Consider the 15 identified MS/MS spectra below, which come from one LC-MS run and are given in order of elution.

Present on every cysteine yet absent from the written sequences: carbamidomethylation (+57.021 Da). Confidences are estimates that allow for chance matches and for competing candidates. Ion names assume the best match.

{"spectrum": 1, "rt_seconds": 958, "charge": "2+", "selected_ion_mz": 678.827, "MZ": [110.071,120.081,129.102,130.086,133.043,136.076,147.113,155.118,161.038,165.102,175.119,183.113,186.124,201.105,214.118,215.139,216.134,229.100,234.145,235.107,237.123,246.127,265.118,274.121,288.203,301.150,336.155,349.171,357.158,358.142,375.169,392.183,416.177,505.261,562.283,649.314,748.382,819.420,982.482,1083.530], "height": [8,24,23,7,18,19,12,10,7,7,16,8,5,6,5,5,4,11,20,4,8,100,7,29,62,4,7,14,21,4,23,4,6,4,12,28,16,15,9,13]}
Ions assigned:
m/z 147.113: y1 +K
m/z 234.145: y2 +S
m/z 349.171: y3 +D
m/z 505.261: y5 +GV
m/z 562.283: y6 +G
m/z 649.314: y7 +S
m/z 748.382: y8 +V
m/z 819.420: y9 +A
m/z 982.482: y10 +Y
m/z 1083.530: y11 +T
m/z 274.121: b2 +CL
m/z 375.169: b3 +T
m/z 129.102: y1-H2O
m/z 130.086: y1-NH3
m/z 216.134: y2-H2O
m/z 357.158: b3-H2O
m/z 133.043: a1
m/z 246.127: a2
m/z 214.118: internal GGV
m/z 215.139: internal LT
m/z 235.107: internal YA
m/z 237.123: internal TY-CO
m/z 265.118: internal TY
m/z 301.150: internal VSGG
m/z 336.155: internal TYA
m/z 136.076: immonium Y
Peptide: CLTYAVSGGVDSK
ID confidence: secure, 99%

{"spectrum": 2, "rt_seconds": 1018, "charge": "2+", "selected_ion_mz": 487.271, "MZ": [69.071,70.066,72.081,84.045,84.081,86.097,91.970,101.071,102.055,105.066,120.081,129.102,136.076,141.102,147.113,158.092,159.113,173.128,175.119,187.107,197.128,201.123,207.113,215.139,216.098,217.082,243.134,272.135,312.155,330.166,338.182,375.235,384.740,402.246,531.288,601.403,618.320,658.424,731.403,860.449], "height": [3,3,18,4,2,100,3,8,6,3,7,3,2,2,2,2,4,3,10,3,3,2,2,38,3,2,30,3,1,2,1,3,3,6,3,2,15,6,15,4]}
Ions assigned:
m/z 175.119: y1 +R
m/z 402.246: y3 +LN
m/z 531.288: y4 +E
m/z 618.320: y5 +S
m/z 731.403: y6 +I
m/z 860.449: y7 +E
m/z 243.134: b2 +IE
m/z 158.092: y1-NH3
m/z 272.135: y2-NH3
m/z 215.139: a2
m/z 173.128: internal IS-CO
m/z 201.123: internal IS
m/z 217.082: internal SE
m/z 312.155: internal EIS-H2O
m/z 330.166: internal EIS
m/z 84.045: immonium E-H2O
m/z 86.097: immonium L/I
m/z 102.055: immonium E
Peptide: IEISELNR
ID confidence: probable, 95%

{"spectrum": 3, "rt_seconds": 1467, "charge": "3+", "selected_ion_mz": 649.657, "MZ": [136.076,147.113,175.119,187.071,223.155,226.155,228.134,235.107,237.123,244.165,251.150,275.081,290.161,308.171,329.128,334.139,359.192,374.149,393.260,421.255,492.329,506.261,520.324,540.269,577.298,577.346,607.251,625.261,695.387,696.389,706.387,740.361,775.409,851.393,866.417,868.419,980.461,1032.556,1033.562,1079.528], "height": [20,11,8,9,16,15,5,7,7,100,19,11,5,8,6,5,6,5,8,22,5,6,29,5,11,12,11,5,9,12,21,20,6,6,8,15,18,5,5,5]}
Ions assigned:
m/z 147.113: y1 +K
m/z 244.165: y2 +P
m/z 359.192: y3 +D
m/z 506.261: y4 +F
m/z 577.298: y5 +A
m/z 740.361: y6 +Y
m/z 868.419: y7 +Q
m/z 251.150: b2 +HI
m/z 308.171: b3 +G
m/z 421.255: b4 +I
m/z 520.324: b5 +V
m/z 577.346: b6 +G
m/z 706.387: b7 +E
m/z 866.417: b8 +C
m/z 980.461: b9 +N
m/z 1079.528: b10 +V
m/z 540.269: b10++
m/z 226.155: y2-H2O
m/z 851.393: y7-NH3
m/z 290.161: b3-H2O
m/z 223.155: a2
m/z 393.260: a4
m/z 492.329: a5
m/z 187.071: internal GE
m/z 228.134: internal VQ
m/z 235.107: internal YA
m/z 275.081: internal CN
m/z 334.139: internal AFD
m/z 374.149: internal CNV
m/z 136.076: immonium Y
Peptide: HIGIVGECNVQYAFDPK
ID confidence: probable, 90%

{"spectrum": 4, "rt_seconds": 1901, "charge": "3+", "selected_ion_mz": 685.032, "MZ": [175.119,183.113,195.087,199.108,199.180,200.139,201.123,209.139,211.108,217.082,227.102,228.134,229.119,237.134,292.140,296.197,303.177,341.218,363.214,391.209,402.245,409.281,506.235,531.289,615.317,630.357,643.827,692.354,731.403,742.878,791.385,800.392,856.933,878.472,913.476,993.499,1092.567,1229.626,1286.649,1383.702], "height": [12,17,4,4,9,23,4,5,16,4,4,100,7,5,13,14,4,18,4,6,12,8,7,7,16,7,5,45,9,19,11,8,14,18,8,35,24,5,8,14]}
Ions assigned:
m/z 175.119: y1 +R
m/z 303.177: y2 +Q
m/z 402.245: y3 +V
m/z 531.289: y4 +E
m/z 630.357: y5 +V
m/z 731.403: y6 +T
m/z 878.472: y7 +F
m/z 993.499: y8 +D
m/z 1092.567: y9 +V
m/z 1229.626: y10 +H
m/z 615.317: y10++
m/z 1286.649: y11 +G
m/z 643.827: y11++
m/z 1383.702: y12 +P
m/z 692.354: y12++
m/z 742.878: y13++ +T
m/z 800.392: y14++ +D
m/z 856.933: y15++ +I
m/z 913.476: y16++ +I
m/z 228.134: b2 +IN
m/z 341.218: b3 +I
m/z 791.385: y14-H2O++
m/z 211.108: b2-NH3
m/z 200.139: a2
m/z 183.113: internal TV-H2O
m/z 195.087: internal GH
m/z 199.108: internal TP
m/z 201.123: internal TV
m/z 209.139: internal HV-CO
m/z 217.082: internal DT
m/z 229.119: internal ID
m/z 237.134: internal HV
m/z 292.140: internal PGH
m/z 391.209: internal PGHV
m/z 506.235: internal PGHVD
Peptide: INIIDTPGHVDFTVEVQR
ID confidence: secure, 99%

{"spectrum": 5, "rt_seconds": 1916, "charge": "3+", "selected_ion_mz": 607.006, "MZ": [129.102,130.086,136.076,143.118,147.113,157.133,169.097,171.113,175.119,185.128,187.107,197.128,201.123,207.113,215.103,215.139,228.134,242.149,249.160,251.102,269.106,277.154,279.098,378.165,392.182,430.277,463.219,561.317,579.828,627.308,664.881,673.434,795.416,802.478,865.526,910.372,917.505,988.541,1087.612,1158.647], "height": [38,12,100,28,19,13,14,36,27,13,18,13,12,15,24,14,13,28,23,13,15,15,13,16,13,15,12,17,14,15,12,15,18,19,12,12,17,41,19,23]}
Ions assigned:
m/z 147.113: y1 +K
m/z 673.434: y6
m/z 802.478: y7 +E
m/z 917.505: y8 +D
m/z 988.541: y9 +A
m/z 1087.612: y10 +V
m/z 1158.647: y11 +A
m/z 579.828: y11++
m/z 664.881: y13++ +AV
m/z 215.103: b2 +VD
m/z 378.165: b3 +Y
m/z 129.102: y1-H2O
m/z 130.086: y1-NH3
m/z 187.107: a2
m/z 143.118: internal AV-CO
m/z 157.133: internal LA-CO
m/z 171.113: internal AV
m/z 185.128: internal LA
m/z 197.128: internal TL-H2O
m/z 201.123: internal VT
m/z 215.139: internal TL
m/z 242.149: internal AVA
m/z 249.160: internal YL-CO
m/z 251.102: internal DY-CO
m/z 277.154: internal YL
m/z 279.098: internal DY
m/z 392.182: internal DYL
m/z 463.219: internal DYLA
m/z 136.076: immonium Y
Peptide: VDYLAVAVADEGVTLRK
ID confidence: secure, 99%

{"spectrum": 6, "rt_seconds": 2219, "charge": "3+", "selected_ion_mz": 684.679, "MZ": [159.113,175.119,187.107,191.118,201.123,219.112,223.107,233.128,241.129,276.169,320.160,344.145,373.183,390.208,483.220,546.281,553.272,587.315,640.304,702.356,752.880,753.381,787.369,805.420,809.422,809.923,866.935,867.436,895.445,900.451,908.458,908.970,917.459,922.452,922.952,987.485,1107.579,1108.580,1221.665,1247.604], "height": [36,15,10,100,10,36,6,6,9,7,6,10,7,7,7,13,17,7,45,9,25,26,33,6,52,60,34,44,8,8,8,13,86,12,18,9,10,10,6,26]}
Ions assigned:
m/z 175.119: y1 +R
m/z 276.169: y2 +T
m/z 390.208: y3 +N
m/z 553.272: y4 +Y
m/z 640.304: y5 +S
m/z 787.369: y6 +F
m/z 900.451: y7 +L
m/z 987.485: y8 +S
m/z 1247.604: y10 +PY
m/z 702.356: y11++ +R
m/z 752.880: y12++ +T
m/z 809.422: y13++ +L
m/z 866.935: y14++ +D
m/z 917.459: y15++ +T
m/z 219.112: b2 +AF
m/z 320.160: b3 +T
m/z 805.420: b7
m/z 373.183: y3-NH3
m/z 908.458: y15-H2O++
m/z 191.118: a2
m/z 201.123: internal SL
m/z 753.381: y12++ isotope
m/z 809.923: y13++ isotope
m/z 867.436: y14++ isotope
Peptide: AFTDLTRPYSLFSYNTR
ID confidence: secure, 99%

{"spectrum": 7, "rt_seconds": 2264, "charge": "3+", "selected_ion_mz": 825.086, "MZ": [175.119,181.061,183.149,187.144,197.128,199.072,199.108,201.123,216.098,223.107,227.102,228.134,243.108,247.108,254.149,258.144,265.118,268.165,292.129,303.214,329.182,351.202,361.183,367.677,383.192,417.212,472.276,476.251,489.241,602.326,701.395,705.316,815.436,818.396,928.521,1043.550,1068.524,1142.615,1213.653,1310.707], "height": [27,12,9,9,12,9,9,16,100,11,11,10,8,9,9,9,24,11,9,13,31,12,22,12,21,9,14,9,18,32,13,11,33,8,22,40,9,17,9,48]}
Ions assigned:
m/z 175.119: y1 +R
m/z 361.183: y3 +GE
m/z 489.241: y4 +Q
m/z 602.326: y5 +L
m/z 701.395: y6 +V
m/z 351.202: y6++
m/z 815.436: y7 +N
m/z 928.521: y8 +I
m/z 1043.550: y9 +D
m/z 1142.615: y10 +V
m/z 1213.653: y11 +A
m/z 1310.707: y12 +P
m/z 216.098: b2 +SQ
m/z 329.182: b3 +I
m/z 476.251: b4 +F
m/z 199.072: b2-NH3
m/z 228.134: internal IN
m/z 243.108: internal NQ
m/z 268.165: internal PAV
m/z 383.192: internal PAVD
Peptide: SQIFSTAADNQPAVDINVLQGER
ID confidence: secure, 99%

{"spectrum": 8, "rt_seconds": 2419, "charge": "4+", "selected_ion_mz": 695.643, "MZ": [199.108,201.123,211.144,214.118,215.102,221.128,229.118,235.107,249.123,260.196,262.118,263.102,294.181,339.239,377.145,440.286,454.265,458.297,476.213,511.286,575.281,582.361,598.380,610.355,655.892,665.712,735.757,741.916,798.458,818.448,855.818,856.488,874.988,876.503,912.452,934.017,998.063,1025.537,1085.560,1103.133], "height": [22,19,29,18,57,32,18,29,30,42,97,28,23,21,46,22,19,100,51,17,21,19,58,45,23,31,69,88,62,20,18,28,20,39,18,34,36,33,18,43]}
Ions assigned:
m/z 260.196: y2 +IK
m/z 458.297: y4 +PT
m/z 598.380: y11++
m/z 655.892: y12++ +D
m/z 741.916: y14++ +GD
m/z 798.458: y15++ +I
m/z 876.503: y17++ +GV
m/z 934.017: y18++ +D
m/z 998.063: y19++ +K
m/z 665.712: y19+++
m/z 1103.133: y21++ +PI
m/z 735.757: y21+++
m/z 855.818: y24+++ +FNV
m/z 215.102: b2 +VD
m/z 476.213: b4 +FN
m/z 575.281: b5 +V
m/z 1085.560: b10
m/z 440.286: y4-H2O
m/z 1025.537: b19-NH3++
m/z 199.108: internal PT
m/z 211.144: internal PI
m/z 214.118: internal NV
m/z 235.107: internal DF-CO
m/z 262.118: internal FN
m/z 263.102: internal DF
m/z 339.239: internal PIK
m/z 377.145: internal DFN
m/z 454.265: internal PIKD
m/z 511.286: internal PIKDG
m/z 610.355: internal PIKDGV
Peptide: VDFNVPIKDGVIGDDNRIVAALPTIK
ID confidence: secure, 99%

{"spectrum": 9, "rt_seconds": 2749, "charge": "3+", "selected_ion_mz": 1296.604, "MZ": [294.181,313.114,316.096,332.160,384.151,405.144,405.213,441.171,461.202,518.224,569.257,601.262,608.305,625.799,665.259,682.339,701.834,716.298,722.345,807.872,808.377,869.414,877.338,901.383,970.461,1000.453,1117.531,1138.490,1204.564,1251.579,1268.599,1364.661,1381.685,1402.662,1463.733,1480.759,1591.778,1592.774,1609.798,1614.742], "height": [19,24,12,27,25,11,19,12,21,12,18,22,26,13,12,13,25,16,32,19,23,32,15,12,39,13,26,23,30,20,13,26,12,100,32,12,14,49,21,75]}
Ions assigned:
m/z 294.181: y2 +FK
m/z 608.305: y5 +GQE
m/z 722.345: y6 +N
m/z 869.414: y7 +F
m/z 970.461: y8 +T
m/z 1117.531: y9 +F
m/z 1204.564: y10 +S
m/z 1402.662: y12 +PT
m/z 701.834: y12++
m/z 1614.742: y14 +PD
m/z 807.872: y14++
m/z 1268.599: b13
m/z 1381.685: b14 +I
m/z 1480.759: b15 +V
m/z 1609.798: b16 +E
m/z 405.213: y3-H2O
m/z 313.114: b4-NH3
m/z 384.151: b5-NH3
m/z 441.171: b6-NH3
m/z 716.298: b8-NH3
m/z 901.383: b10-H2O
m/z 1000.453: b11-H2O
m/z 1138.490: b12-NH3
m/z 569.257: b12-H2O++
m/z 1251.579: b13-NH3
m/z 625.799: b13-H2O++
m/z 1364.661: b14-NH3
m/z 682.339: b14-H2O++
m/z 1463.733: b15-NH3
m/z 1591.778: b16-H2O
m/z 1592.774: b16-NH3
m/z 332.160: internal PYA
m/z 405.144: internal AEGM(ox)
m/z 461.202: internal EPYA
m/z 518.224: internal PYAEG
m/z 665.259: internal PYAEGM(ox)
m/z 808.377: y14++ isotope
Peptide: QSGGAGQFGEVHLIVEPYAEGM(ox)PDPTSFTFNGQEFK
ID confidence: probable, 90%

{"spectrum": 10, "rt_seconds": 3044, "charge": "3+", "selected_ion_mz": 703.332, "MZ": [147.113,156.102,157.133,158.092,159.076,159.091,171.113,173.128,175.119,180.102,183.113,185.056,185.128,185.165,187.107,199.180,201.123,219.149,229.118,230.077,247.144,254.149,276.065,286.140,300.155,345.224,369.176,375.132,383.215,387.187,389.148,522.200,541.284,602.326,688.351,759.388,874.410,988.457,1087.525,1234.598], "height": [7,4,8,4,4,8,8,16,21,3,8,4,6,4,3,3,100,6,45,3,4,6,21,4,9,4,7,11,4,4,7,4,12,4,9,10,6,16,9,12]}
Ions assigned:
m/z 175.119: y1 +R
m/z 383.215: y3 +AH
m/z 541.284: y5 +GT
m/z 688.351: y6 +F
m/z 759.388: y7 +A
m/z 988.457: y9 +ND
m/z 1087.525: y10 +V
m/z 229.118: b2 +DL
m/z 300.155: b3 +A
m/z 387.187: b4 +S
m/z 158.092: y1-NH3
m/z 369.176: b4-H2O
m/z 201.123: a2
m/z 157.133: internal LA-CO
m/z 159.076: internal AS
m/z 185.128: internal LA
m/z 219.149: internal VF-CO
m/z 230.077: internal ND
m/z 247.144: internal VF
m/z 276.065: internal CD
m/z 375.132: internal CDV
m/z 389.148: internal ICD
m/z 522.200: internal CDVF
Peptide: DLASICDVFVNDAFGTAHR
ID confidence: secure, 99%

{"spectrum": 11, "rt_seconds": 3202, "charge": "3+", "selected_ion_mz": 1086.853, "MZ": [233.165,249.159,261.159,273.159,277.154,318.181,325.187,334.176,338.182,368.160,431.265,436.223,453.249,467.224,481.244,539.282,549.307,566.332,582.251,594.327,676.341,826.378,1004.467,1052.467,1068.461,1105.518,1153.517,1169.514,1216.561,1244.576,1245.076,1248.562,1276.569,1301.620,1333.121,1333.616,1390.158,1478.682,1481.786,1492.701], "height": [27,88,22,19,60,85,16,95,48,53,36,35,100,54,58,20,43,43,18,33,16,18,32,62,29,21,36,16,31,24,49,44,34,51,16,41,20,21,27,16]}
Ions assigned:
m/z 338.182: y2 +YR
m/z 467.224: y3 +E
m/z 582.251: y4 +D
m/z 826.378: y6 +LM
m/z 1052.467: y8 +PE
m/z 1153.517: y9 +T
m/z 1276.569: y22++
m/z 1333.121: y23++ +L
m/z 277.154: b2 +LY
m/z 334.176: b3 +G
m/z 481.244: b4 +F
m/z 594.327: b5 +I
m/z 1478.682: y12-CH4SO
m/z 1244.576: y22-CH4SO++
m/z 249.159: a2
m/z 453.249: a4
m/z 566.332: a5
m/z 318.181: internal GFI
m/z 325.187: internal LGPG
m/z 368.160: internal YGF
m/z 431.265: internal GFIL
m/z 539.282: internal PGGLVD
m/z 1245.076: y22-CH4SO++ isotope
m/z 1333.616: y23++ isotope
Peptide: LYGFILGPGGLVDHNYM(ox)EITPELMDEYR
ID confidence: probable, 90%

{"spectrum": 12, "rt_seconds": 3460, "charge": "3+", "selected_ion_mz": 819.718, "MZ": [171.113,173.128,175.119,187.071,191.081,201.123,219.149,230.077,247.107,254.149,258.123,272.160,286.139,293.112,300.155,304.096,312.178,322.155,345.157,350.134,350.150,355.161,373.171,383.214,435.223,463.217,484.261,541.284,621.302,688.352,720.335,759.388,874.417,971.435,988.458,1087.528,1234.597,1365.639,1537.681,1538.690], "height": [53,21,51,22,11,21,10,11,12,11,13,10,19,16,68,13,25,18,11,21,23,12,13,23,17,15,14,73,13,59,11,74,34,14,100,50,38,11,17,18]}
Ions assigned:
m/z 175.119: y1 +R
m/z 312.178: y2 +H
m/z 383.214: y3 +A
m/z 484.261: y4 +T
m/z 541.284: y5 +G
m/z 688.352: y6 +F
m/z 759.388: y7 +A
m/z 874.417: y8 +D
m/z 988.458: y9 +N
m/z 1087.528: y10 +V
m/z 1234.597: y11 +F
m/z 1365.639: y12 +M
m/z 1537.681: y14 +GD
m/z 171.113: b2 +LG
m/z 300.155: b3 +E
m/z 463.217: b4 +Y
m/z 720.335: b6 +WA
m/z 971.435: y9-NH3
m/z 272.160: a3
m/z 435.223: a4
m/z 173.128: internal SL-CO
m/z 187.071: internal GE
m/z 201.123: internal SL
m/z 230.077: internal ND
m/z 258.123: internal WA
m/z 286.139: internal LGD
m/z 293.112: internal EY
m/z 304.096: internal GDM
m/z 322.155: internal YW-CO
m/z 345.157: internal WAS
m/z 350.134: internal GEY
m/z 350.150: internal YW
m/z 373.171: internal SLGD
m/z 1538.690: y14 isotope
Peptide: LGEYWASLGDMFVNDAFGTAHR
ID confidence: secure, 99%

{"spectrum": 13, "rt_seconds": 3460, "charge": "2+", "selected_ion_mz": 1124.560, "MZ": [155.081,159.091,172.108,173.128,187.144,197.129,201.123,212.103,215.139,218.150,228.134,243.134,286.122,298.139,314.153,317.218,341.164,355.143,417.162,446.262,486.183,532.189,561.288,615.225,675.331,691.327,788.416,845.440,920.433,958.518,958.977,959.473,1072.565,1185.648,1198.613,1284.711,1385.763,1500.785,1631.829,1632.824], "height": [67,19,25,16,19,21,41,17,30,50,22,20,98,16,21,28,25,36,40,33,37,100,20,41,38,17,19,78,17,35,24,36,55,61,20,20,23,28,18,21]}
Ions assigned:
m/z 218.150: y2 +AK
m/z 317.218: y3 +V
m/z 446.262: y4 +E
m/z 561.288: y5 +D
m/z 675.331: y6 +N
m/z 788.416: y7 +L
m/z 845.440: y8 +G
m/z 958.518: y9 +L
m/z 1072.565: y10 +N
m/z 1185.648: y11 +L
m/z 1284.711: y12 +V
m/z 1385.763: y13 +T
m/z 1500.785: y14 +D
m/z 1631.829: y15 +M
m/z 958.977: y18++ +PGM
m/z 201.123: b2 +IS
m/z 314.153: b3-H2O
m/z 173.128: a2
m/z 155.081: internal PG
m/z 228.134: internal LN
m/z 286.122: internal MPG
m/z 417.162: internal MPGM
m/z 532.189: internal PGMMD
m/z 959.473: y18++ isotope
m/z 1632.824: y15 isotope
Peptide: ISMPGMMDTVLNLGLNDEVAK
ID confidence: secure, 99%

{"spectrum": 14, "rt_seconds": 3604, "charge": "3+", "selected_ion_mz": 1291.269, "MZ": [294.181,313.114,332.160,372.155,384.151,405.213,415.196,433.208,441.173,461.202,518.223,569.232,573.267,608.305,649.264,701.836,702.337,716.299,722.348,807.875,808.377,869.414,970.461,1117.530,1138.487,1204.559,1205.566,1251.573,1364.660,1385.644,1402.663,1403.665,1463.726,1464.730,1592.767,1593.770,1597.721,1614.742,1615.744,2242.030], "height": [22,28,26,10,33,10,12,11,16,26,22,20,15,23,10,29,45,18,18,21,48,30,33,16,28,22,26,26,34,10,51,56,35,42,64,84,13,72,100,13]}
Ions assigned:
m/z 294.181: y2 +FK
m/z 608.305: y5 +GQE
m/z 722.348: y6 +N
m/z 869.414: y7 +F
m/z 970.461: y8 +T
m/z 1117.530: y9 +F
m/z 1204.559: y10 +S
m/z 1402.663: y12 +PT
m/z 701.836: y12++
m/z 1614.742: y14 +PD
m/z 807.875: y14++
m/z 405.213: y3-H2O
m/z 1385.644: y12-NH3
m/z 1597.721: y14-NH3
m/z 313.114: b4-NH3
m/z 384.151: b5-NH3
m/z 441.173: b6-NH3
m/z 569.232: b7-NH3
m/z 716.299: b8-NH3
m/z 1138.487: b12-NH3
m/z 1251.573: b13-NH3
m/z 1364.660: b14-NH3
m/z 1463.726: b15-NH3
m/z 1592.767: b16-NH3
m/z 332.160: internal PYA
m/z 433.208: internal FGEV
m/z 461.202: internal EPYA
m/z 518.223: internal PYAEG
m/z 649.264: internal PYAEGM
m/z 702.337: y12++ isotope
m/z 1205.566: y10 isotope
m/z 1403.665: y12 isotope
m/z 1464.730: b15-NH3 isotope
m/z 1593.770: b16-NH3 isotope
m/z 1615.744: y14 isotope
Peptide: QSGGAGQFGEVHLIVEPYAEGMPDPTSFTFNGQEFK
ID confidence: probable, 90%

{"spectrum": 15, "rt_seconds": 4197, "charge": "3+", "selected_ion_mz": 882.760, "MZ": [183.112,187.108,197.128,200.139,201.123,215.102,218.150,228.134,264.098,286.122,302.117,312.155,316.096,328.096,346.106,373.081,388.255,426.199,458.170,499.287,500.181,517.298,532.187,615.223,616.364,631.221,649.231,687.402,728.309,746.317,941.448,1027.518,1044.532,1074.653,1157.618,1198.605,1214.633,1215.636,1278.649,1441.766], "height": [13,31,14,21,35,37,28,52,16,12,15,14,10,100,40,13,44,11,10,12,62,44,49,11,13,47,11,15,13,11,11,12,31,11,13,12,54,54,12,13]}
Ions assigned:
m/z 218.150: y2 +AK
m/z 388.255: y4 +GL
m/z 517.298: y5 +E
m/z 616.364: y6 +V
m/z 687.402: y7 +A
m/z 346.106: b3 +(pyro)-QSM(ox)
m/z 500.181: b5 +PG
m/z 631.221: b6 +M
m/z 200.139: y2-H2O
m/z 201.123: y2-NH3
m/z 499.287: y5-H2O
m/z 328.096: b3-H2O
m/z 228.134: internal LN
m/z 286.122: internal PGM
m/z 302.117: internal M(ox)PG
m/z 532.187: internal PGMMD
Peptide: (pyro)-QSM(ox)PGMMDTILNLGLNDEAVEGLAK
ID confidence: probable, 90%

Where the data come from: Proteins were subjected to digestion with trypsin. MS2 spectra: HCD, acquired on Q Exactive.